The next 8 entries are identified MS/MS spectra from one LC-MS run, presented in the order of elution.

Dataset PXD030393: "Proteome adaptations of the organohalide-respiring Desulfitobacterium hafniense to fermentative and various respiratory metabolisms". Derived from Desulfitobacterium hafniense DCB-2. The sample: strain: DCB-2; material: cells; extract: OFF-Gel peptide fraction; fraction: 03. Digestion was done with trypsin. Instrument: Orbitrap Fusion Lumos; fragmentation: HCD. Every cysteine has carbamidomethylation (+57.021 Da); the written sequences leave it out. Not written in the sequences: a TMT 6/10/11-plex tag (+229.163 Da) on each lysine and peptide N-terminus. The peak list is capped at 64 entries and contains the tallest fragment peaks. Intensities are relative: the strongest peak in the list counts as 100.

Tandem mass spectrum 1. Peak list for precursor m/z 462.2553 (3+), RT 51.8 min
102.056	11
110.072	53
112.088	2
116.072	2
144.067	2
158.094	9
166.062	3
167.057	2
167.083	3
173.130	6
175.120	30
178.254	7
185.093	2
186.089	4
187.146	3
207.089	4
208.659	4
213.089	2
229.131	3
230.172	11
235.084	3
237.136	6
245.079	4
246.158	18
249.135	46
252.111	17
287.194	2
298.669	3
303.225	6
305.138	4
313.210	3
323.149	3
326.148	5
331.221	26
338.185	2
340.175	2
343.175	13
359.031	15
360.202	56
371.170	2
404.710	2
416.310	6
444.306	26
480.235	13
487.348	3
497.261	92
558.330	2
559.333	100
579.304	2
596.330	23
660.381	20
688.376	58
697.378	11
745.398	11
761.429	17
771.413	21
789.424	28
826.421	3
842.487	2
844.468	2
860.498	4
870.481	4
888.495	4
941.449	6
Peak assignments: 175.12 [y1], 246.16 [y2], 360.20 [y3], 497.26 [y4], 249.14 [y4++], 596.33 [y5], 298.67 [y5++], 697.38 [y6], 826.42 [y7], 941.45 [y8], 331.22 [b1], 444.31 [b2], 559.33 [b3], 688.38 [b4], 789.42 [b5], 888.50 [b6], 158.09 [y1-NH3], 229.13 [y2-NH3], 343.18 [y3-NH3], 480.24 [y4-NH3], 579.30 [y5-NH3], 404.71 [y7-H2O++], 771.41 [b5-H2O], 870.48 [b6-H2O], 303.23 [a1], 416.31 [a2], 660.38 [a4], 761.43 [a5], 860.50 [a6], 186.09 [internal NA], 237.14 [internal VH], 245.08 [internal DE], 252.11 [internal HN], 323.15 [internal HNA], 338.19 [internal TVH], 102.06 [imm(E)], 110.07 [imm(H)], 112.09 [imm(R-NH3)], 230.17 [intact tag]
Plausible peptides:
1. TIDETVHNAR (almost certain)
Modified residues: only the fixed ones; Organism: Desulfitobacterium hafniense

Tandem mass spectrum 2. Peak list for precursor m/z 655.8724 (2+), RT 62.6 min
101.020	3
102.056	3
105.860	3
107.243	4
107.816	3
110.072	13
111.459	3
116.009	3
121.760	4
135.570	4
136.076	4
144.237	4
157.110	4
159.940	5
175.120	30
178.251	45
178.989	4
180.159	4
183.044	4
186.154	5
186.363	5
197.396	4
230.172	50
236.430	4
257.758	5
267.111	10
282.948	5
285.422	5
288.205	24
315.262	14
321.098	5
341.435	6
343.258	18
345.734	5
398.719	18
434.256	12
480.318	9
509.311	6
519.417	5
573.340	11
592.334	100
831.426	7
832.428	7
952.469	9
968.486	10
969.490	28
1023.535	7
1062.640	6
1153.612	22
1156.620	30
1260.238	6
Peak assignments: 175.12 [y1], 288.21 [y2], 573.34 [y5], 831.43 [y7], 968.49 [y8], 343.26 [b1], 480.32 [b2], 1023.54 [b7], 157.11 [y1-H2O], 315.26 [a1], 102.06 [imm(E)], 110.07 [imm(H)], 230.17 [intact tag], 832.43 [y7 isotope]
Plausible peptides:
1. IHEEGVELR (almost certain)
Modified residues: only the fixed ones; Organism: Desulfitobacterium hafniense

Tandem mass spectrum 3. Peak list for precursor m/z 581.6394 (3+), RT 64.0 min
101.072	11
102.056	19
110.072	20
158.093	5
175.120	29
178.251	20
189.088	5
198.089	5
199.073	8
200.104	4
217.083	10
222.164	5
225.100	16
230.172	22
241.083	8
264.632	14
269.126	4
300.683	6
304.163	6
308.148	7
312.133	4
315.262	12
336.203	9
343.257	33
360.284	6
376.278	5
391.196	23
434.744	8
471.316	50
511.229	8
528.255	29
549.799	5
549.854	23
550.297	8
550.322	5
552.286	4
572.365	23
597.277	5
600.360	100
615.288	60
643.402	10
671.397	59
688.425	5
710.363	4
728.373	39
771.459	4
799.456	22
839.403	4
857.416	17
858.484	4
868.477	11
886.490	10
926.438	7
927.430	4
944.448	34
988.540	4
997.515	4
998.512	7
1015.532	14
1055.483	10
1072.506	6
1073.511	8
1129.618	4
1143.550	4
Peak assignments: 175.12 [y1], 304.16 [y2], 391.20 [y3], 528.26 [y4], 264.63 [y4++], 615.29 [y5], 308.15 [y5++], 728.37 [y6], 857.42 [y7], 944.45 [y8], 1072.51 [y9], 1143.55 [y10], 343.26 [b1], 471.32 [b2], 600.36 [b3], 671.40 [b4], 799.46 [b5], 886.49 [b6], 1015.53 [b7], 158.09 [y1-NH3], 511.23 [y4-NH3], 597.28 [y5-H2O], 710.36 [y6-H2O], 839.40 [y7-H2O], 926.44 [y8-H2O], 927.43 [y8-NH3], 1055.48 [y9-NH3], 868.48 [b6-H2O], 997.52 [b7-H2O], 998.51 [b7-NH3], 315.26 [a1], 572.37 [a3], 643.40 [a4], 771.46 [a5], 189.09 [internal SE-CO], 199.07 [internal SE-H2O], 200.10 [internal AQ], 217.08 [internal SE], 225.10 [internal SH], 312.13 [internal SHS], 101.07 [imm(Q)], 102.06 [imm(E)], 110.07 [imm(H)], 230.17 [intact tag], 1073.51 [y9 isotope]
Plausible peptides:
1. IQEAQSELSHSER (almost certain)
Modified residues: only the fixed ones; Organism: Desulfitobacterium hafniense

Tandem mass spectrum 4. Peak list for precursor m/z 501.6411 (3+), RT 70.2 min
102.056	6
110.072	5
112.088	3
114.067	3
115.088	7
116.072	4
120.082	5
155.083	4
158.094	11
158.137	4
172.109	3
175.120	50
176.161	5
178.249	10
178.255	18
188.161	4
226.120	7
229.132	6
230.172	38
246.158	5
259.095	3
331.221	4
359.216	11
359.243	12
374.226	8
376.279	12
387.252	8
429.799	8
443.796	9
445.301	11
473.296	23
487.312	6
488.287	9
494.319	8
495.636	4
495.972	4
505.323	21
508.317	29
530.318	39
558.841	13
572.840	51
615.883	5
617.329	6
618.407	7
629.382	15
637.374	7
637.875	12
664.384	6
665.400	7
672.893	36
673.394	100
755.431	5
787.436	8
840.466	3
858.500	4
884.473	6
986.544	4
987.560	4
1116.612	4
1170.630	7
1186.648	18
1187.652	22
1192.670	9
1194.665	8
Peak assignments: 175.12 [y1], 246.16 [y2], 359.24 [y3], 488.29 [y4], 617.33 [y5], 787.44 [y7], 359.22 [b1], 387.25 [b3++], 443.80 [b4++], 508.32 [b5++], 572.84 [b6++], 629.38 [b7++], 158.09 [y1-NH3], 229.13 [y2-NH3], 331.22 [a1], 495.64 [parent-H2O+++], 102.06 [imm(E)], 112.09 [imm(R-NH3)], 230.17 [intact tag], 495.97 [parent-H2O+++ isotope]
Plausible peptides:
1. EKGLEELAR (almost certain)
Modified residues: only the fixed ones; Organism: Desulfitobacterium hafniense

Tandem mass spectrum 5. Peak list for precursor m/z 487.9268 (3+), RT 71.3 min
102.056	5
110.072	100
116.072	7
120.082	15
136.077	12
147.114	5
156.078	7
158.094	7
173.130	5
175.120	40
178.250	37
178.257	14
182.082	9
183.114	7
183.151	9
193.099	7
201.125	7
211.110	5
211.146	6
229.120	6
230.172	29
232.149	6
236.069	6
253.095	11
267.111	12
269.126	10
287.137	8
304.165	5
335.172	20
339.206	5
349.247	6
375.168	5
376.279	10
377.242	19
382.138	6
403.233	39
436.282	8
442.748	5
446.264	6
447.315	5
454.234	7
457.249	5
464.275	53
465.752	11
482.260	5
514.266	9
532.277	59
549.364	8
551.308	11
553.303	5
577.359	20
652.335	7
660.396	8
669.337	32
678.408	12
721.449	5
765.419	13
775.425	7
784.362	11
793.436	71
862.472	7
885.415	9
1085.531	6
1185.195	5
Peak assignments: 175.12 [y1], 304.17 [y2], 403.23 [y3], 532.28 [y4], 669.34 [y5], 335.17 [y5++], 784.36 [y6], 885.42 [y7], 1085.53 [y9], 377.24 [b1], 464.28 [b2], 577.36 [b3], 678.41 [b4], 793.44 [b5], 465.75 [b6++], 158.09 [y1-NH3], 287.14 [y2-NH3], 514.27 [y4-H2O], 446.26 [b2-H2O], 660.40 [b4-H2O], 775.43 [b5-H2O], 349.25 [a1], 436.28 [a2], 549.36 [a3], 173.13 [internal SL-CO], 183.11 [internal SL-H2O], 201.13 [internal SL], 211.11 [internal EV-H2O], 229.12 [internal EV], 253.10 [internal DH], 267.11 [internal HE], 382.14 [internal DHE], 102.06 [imm(E)], 110.07 [imm(H)], 120.08 [imm(F)], 230.17 [intact tag]
Plausible peptides:
1. FSLTDHEVER (almost certain)
Modified residues: only the fixed ones; Organism: Desulfitobacterium hafniense

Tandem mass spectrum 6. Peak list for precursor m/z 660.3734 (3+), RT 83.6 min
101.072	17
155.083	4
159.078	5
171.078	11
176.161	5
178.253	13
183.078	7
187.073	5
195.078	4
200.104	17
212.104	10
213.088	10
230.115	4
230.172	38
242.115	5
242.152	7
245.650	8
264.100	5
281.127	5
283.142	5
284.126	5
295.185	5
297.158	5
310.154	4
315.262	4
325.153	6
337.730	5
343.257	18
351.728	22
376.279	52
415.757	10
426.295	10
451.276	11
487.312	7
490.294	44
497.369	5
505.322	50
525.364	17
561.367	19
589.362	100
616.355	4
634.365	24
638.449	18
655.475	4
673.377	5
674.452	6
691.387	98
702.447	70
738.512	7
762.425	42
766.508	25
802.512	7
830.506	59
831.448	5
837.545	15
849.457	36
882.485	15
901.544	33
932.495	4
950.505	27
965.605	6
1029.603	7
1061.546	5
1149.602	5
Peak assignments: 376.28 [y1], 505.32 [y2], 634.37 [y3], 691.39 [y4], 762.43 [y5], 849.46 [y6], 950.51 [y7], 1149.60 [y9], 343.26 [b1], 490.29 [b2], 589.36 [b3], 702.45 [b4], 830.51 [b5], 901.54 [b6], 1029.60 [b7], 487.31 [y2-H2O], 616.36 [y3-H2O], 673.38 [y4-H2O], 831.45 [y6-H2O], 932.50 [y7-H2O], 1061.55 [y8-NH3], 426.30 [b2-CH4SO], 525.36 [b3-CH4SO], 638.45 [b4-CH4SO], 766.51 [b5-CH4SO], 837.55 [b6-CH4SO], 965.61 [b7-CH4SO], 315.26 [a1], 561.37 [a3], 674.45 [a4], 802.51 [a5], 159.08 [internal SA], 187.07 [internal GE], 200.10 [internal QA], 212.10 [internal QT-H2O], 230.12 [internal QT], 242.15 [internal LQ], 101.07 [imm(Q)], 230.17 [intact tag]
Plausible peptides:
1. LM[Oxidation]VLQAQTSAGEEK (almost certain)
Modified residues: oxidation on M2; Organism: Desulfitobacterium hafniense

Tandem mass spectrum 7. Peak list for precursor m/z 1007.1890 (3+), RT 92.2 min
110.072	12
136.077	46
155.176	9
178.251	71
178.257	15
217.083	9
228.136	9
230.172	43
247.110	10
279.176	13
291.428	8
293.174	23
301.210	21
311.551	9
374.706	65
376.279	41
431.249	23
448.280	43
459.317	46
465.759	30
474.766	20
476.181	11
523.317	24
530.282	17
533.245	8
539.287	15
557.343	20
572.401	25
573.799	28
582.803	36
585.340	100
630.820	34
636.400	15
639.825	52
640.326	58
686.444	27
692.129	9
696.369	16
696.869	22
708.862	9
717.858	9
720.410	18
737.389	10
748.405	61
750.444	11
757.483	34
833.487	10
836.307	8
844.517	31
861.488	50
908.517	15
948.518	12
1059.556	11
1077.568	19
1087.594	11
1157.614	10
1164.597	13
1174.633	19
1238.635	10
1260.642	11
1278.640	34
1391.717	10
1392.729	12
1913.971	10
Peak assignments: 376.28 [y1], 523.32 [y2], 636.40 [y3], 750.44 [y4], 908.52 [y6], 1238.64 [y9], 301.21 [b1], 448.28 [b2], 585.34 [b3], 293.17 [b3++], 748.41 [b4], 374.71 [b4++], 861.49 [b5], 431.25 [b5++], 948.52 [b6], 474.77 [b6++], 1077.57 [b7], 539.29 [b7++], 1164.60 [b8], 582.80 [b8++], 1278.64 [b9], 639.83 [b9++], 1391.72 [b10], 696.37 [b10++], 459.32 [y2-CH4SO], 572.40 [y3-CH4SO], 686.44 [y4-CH4SO], 757.48 [y5-CH4SO], 844.52 [y6-CH4SO], 1174.63 [y9-CH4SO], 465.76 [b6-H2O++], 1059.56 [b7-H2O], 530.28 [b7-H2O++], 573.80 [b8-H2O++], 1260.64 [b9-H2O], 630.82 [b9-H2O++], 737.39 [b11-NH3++], 557.34 [a3], 720.41 [a4], 217.08 [internal SE], 228.14 [internal NI], 110.07 [imm(H)], 136.08 [imm(Y)], 230.17 [intact tag], 640.33 [b9++ isotope], 696.87 [b10++ isotope], 1392.73 [b10 isotope]
Plausible peptides:
1. AFHYLSESNIVQYSDQSANIM[Oxidation]K (almost certain)
Modified residues: oxidation on M21; Organism: Desulfitobacterium hafniense

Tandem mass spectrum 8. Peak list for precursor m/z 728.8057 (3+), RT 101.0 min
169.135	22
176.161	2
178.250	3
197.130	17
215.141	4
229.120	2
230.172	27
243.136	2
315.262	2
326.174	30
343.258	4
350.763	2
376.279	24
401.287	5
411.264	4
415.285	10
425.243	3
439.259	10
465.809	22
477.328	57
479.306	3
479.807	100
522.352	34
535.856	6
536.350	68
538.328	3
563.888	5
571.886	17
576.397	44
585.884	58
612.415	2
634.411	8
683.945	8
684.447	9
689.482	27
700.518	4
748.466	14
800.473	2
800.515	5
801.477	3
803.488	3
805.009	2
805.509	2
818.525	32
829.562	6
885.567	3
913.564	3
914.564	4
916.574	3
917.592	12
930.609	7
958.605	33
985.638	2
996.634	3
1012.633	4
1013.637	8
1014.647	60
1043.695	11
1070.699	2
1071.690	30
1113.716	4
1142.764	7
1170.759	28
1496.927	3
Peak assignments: 376.28 [y1], 477.33 [y2], 576.40 [y3], 689.48 [y4], 818.53 [y5], 917.59 [y6], 1014.65 [y7], 1113.72 [y8], 343.26 [b1], 700.52 [b2], 350.76 [b2++], 829.56 [b3], 415.29 [b3++], 958.61 [b4], 479.81 [b4++], 1071.69 [b5], 536.35 [b5++], 1170.76 [b6], 585.88 [b6++], 634.41 [b7++], 683.95 [b8++], 748.47 [b9++], 805.01 [b10++], 800.52 [y5-H2O], 996.63 [y7-H2O], 315.26 [a1], 930.61 [a4], 1043.70 [a5], 1142.76 [a6], 169.14 [internal VP-CO], 197.13 [internal VP], 215.14 [internal EI-CO], 229.12 [internal VE], 243.14 [internal EI], 326.17 [internal PVE], 425.24 [internal VPVE], 439.26 [internal EIVP], 538.33 [internal PVEIV], 230.17 [intact tag], 684.45 [b8++ isotope], 805.51 [b10++ isotope]
Plausible peptides:
1. LKEEIVPVEIVTK (almost certain)
Modified residues: only the fixed ones; Organism: Desulfitobacterium hafniense